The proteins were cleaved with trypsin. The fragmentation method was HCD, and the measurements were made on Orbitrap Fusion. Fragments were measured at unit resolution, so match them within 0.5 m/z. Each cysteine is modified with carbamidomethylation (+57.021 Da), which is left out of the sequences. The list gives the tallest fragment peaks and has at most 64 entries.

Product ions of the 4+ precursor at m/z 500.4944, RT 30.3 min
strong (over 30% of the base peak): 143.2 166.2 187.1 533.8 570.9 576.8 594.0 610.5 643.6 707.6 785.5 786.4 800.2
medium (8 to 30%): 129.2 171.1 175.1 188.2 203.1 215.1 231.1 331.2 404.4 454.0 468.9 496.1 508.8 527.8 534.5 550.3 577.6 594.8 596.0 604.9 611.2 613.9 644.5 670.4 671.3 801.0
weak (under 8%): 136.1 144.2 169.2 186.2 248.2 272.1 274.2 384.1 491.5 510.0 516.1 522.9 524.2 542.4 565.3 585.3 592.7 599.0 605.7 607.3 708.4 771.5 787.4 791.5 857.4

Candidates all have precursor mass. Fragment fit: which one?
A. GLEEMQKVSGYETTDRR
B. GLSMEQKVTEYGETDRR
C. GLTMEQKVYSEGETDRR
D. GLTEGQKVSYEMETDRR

GLTEGQKVSYEMETDRR, candidate D.

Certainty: confident
Identified fragments:
136.1,immonium Y
143.2,a2
166.2,y2 2+
171.1,b2
175.1,y1
272.1,b3
274.2,y4 2+
331.2,y2
404.4,y6 2+
468.9,y7 2+
496.1,precursor-H2O 4+
533.8,y13 3+
550.3,y8 2+
576.8,y14 3+
594.0,y9 2+
610.5,y15 3+
643.6,y10 2+
707.6,y11 2+
771.5,y12 2+
800.2,y13 2+